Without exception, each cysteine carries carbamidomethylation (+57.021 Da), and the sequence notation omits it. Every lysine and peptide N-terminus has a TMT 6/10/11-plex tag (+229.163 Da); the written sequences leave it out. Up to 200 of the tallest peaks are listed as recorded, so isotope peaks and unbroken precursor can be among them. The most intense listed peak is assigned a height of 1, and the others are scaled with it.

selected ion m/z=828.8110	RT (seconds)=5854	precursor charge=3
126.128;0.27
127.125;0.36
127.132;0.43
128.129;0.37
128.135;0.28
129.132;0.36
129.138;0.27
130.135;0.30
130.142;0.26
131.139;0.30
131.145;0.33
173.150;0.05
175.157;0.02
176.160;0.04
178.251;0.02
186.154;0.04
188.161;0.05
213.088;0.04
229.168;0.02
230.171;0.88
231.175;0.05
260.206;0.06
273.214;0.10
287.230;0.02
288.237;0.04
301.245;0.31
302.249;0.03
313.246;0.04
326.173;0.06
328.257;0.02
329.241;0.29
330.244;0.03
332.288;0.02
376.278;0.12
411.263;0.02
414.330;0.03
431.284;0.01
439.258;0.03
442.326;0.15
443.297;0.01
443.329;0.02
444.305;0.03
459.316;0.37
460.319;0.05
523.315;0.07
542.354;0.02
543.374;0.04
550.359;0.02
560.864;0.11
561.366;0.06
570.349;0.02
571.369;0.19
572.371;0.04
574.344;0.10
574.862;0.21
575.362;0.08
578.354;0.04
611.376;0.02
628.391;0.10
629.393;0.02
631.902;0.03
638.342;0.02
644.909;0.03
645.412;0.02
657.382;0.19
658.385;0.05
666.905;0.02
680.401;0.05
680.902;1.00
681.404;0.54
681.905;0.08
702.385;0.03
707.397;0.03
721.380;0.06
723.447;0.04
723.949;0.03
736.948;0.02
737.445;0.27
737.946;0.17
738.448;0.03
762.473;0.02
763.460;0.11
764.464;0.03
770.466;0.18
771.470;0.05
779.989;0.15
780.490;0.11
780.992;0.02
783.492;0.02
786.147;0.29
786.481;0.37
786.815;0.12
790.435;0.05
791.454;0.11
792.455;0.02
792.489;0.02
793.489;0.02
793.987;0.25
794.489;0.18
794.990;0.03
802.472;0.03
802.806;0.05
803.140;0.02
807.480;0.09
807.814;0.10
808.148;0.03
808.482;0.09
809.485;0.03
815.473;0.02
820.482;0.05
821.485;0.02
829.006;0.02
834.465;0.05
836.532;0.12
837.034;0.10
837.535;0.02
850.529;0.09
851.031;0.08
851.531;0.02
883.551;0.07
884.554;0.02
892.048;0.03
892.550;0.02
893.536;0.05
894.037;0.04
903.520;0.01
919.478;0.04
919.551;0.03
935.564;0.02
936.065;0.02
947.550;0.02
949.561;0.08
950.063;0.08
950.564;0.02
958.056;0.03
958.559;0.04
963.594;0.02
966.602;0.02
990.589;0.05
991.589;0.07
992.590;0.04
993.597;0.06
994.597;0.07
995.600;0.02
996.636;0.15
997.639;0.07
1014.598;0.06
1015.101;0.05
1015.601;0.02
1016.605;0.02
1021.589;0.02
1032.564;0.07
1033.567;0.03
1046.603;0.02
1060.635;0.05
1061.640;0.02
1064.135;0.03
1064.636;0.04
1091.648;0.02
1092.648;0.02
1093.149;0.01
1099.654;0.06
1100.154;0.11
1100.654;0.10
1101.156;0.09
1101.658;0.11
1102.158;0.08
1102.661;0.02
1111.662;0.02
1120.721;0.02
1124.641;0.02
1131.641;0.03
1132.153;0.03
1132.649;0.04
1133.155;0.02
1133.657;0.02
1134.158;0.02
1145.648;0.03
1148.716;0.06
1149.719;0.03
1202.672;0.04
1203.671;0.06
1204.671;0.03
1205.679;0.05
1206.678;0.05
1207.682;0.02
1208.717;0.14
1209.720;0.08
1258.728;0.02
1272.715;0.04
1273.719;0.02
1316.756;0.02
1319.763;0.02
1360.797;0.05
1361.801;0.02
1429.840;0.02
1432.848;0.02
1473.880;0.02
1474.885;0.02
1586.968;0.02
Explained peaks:
mz,ion
376.278,y1 +K
523.315,y2 +M[Oxidation]
638.342,y3 +D
1124.641,y7
329.241,b1 +V
442.326,b2 +L
571.369,b3 +E
628.391,b4 +G
791.454,b5 +Y
1148.716,b6 +K
574.862,b6++
1360.797,b8 +PD
680.902,b8++
1473.880,b9 +L
737.445,b9++
1586.968,b10 +I
793.987,b10++
850.529,b11++ +I
459.316,y2-CH4SO
574.344,y3-CH4SO
721.380,y4-CH4SO
834.465,y5-CH4SO
947.550,y6-CH4SO
1060.635,y7-CH4SO
1272.715,y9-CH4SO
301.245,a1
414.330,a2
543.374,a3
763.460,a5
1120.721,a6
807.480,precursor-CH4SO+++
326.173,PDL internal
439.258,PDLI internal
570.349,KPD internal
578.354,GYK internal
707.397,EGYK internal
230.171,cleaved tag
126.128,reporter
127.125,reporter
127.132,reporter
128.129,reporter
128.135,reporter
129.132,reporter
129.138,reporter
130.135,reporter
130.142,reporter
131.139,reporter
131.145,reporter
231.175,cleaved tag isotope
302.249,a1 isotope
330.244,b1 isotope
443.329,b2 isotope
460.319,y2-CH4SO isotope
572.371,b3 isotope
575.362,b6++ isotope
629.393,b4 isotope
681.404,b8++ isotope
681.905,b8++ 2nd isotope
737.946,b9++ isotope
738.448,b9++ 2nd isotope
764.464,a5 isotope
792.455,b5 isotope
794.489,b10++ isotope
794.990,b10++ 2nd isotope
807.814,precursor-CH4SO+++ isotope
808.148,precursor-CH4SO+++ 2nd isotope
808.482,precursor-CH4SO+++ 3rd isotope
851.031,b11++ isotope
851.531,b11++ 2nd isotope
1061.640,y7-CH4SO isotope
1149.719,b6 isotope
1273.719,y9-CH4SO isotope
1361.801,b8 isotope
1474.885,b9 isotope
Top hit: VLEGYKPDLIIM[Oxidation]DM[Oxidation]K
Estimated probability: 99%
Mods: oxidation on M12 and oxidation on M14
Formula: C104[13C]12H193N20[15N]3O31S2
Calculated mass: 2483.3988 Da
Precursor error: +5.0 ppm
Intensity explained: 64%
Backbone bonds with an ion: 13 of 14
Organism: Desulfitobacterium hafniense
Observed mass: 2483.411 Da

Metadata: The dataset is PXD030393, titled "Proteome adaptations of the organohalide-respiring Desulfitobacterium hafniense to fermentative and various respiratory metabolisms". The origin of the sample is Desulfitobacterium hafniense DCB-2. Sample conditions: strain: DCB-2; material: cells; extract: OFF-Gel peptide fraction; fraction: 02. The protease used was trypsin. Fragment spectra were generated by HCD and measured on Orbitrap Fusion Lumos.